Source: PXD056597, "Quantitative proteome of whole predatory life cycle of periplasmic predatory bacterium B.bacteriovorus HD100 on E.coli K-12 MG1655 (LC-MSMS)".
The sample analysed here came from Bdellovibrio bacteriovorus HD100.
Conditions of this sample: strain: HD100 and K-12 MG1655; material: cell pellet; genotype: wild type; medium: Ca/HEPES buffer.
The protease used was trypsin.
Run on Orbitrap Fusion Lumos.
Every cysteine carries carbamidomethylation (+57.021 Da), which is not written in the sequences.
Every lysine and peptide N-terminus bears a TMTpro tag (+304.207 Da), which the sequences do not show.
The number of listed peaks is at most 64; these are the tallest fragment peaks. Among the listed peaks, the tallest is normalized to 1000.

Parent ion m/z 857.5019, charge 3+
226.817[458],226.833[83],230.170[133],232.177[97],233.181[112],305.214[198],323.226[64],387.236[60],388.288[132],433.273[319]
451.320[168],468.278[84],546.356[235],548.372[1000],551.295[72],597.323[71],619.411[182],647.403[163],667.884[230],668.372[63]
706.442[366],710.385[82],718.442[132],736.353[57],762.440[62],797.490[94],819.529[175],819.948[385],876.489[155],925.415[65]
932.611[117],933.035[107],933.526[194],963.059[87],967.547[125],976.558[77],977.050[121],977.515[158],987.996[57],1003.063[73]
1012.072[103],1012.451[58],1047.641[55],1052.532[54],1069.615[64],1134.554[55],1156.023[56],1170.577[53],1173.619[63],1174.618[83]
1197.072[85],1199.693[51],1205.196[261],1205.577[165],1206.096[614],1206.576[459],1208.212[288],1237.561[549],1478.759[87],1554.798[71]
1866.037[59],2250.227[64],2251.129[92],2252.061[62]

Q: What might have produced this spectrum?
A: QITAGSDNKDILSAPK (prob. 0.99)

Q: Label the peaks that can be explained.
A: whole tag at 305.214, b1 at 433.273, y1 at 451.320, b2 at 546.356, y2 at 548.372, y3 at 619.411, b3 at 647.403, y4 at 706.442, b4 at 718.442, b9(2+) at 762.440, y9(2+) at 797.490, y5 at 819.529, b10(2+) at 819.948, b11(2+) at 876.489, y6 at 932.611, b12(2+) at 933.035, b13-H2O(2+) at 967.547, b13(2+) at 976.558, b7 at 977.515, b14-H2O(2+) at 1003.063, b14(2+) at 1012.072, y7 at 1047.641, y15(2+) at 1069.615
Probable co-eluting peptide: YEASFKPQSGGMEQTFR (3+), giving y4 at 551.295, b2 at 597.323, y8 at 925.415, y9 at 1012.451, y11 at 1237.561